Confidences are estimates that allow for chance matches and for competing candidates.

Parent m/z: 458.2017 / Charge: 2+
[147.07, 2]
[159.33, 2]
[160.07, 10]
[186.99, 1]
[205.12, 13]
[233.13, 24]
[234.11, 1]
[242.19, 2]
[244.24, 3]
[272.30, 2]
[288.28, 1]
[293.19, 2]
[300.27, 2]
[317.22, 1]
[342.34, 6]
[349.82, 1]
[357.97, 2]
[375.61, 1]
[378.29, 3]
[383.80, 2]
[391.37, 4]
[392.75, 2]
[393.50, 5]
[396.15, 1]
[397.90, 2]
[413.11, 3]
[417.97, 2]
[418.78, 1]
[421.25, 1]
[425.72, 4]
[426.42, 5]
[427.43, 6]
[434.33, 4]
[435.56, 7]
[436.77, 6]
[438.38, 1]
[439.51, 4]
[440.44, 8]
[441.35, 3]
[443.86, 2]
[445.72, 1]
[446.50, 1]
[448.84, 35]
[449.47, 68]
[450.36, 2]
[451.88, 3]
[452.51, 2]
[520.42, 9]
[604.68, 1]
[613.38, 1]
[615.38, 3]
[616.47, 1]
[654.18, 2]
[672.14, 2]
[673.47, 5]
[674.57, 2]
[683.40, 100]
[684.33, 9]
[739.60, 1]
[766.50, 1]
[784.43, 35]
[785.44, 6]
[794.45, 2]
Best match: MTYEM(+15.99)PK
Conf.: 99%
Chemical formula: C39H62N8O13S2; Monoisotopic mass: 914.3878 Da; Mass error: +1.2 ppm; Explained intensity: 63%; Neutral mass: 914.389 Da; Order not fixed by the main ion series: none
Assigned peaks:
147.07 → y1
244.24 → y2
391.37 → y3
520.42 → y4
683.40 → y5
342.34 → y5²⁺
784.43 → y6
233.13 → b2
378.29 → b3-H2O
205.12 → a2
449.47 → prec-H2O²⁺
684.33 → y5 iso1
785.44 → y6 iso1

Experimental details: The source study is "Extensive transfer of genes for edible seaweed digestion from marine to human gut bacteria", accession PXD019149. The origin of the sample is Bacteroides thetaiotaomicron. Experimental condition: strain: 3731. Cleavage enzyme: trypsin. The instrument in this experiment was LTQ Orbitrap Classic; ions were fragmented by CID. Fragment tolerance: 0.5 m/z.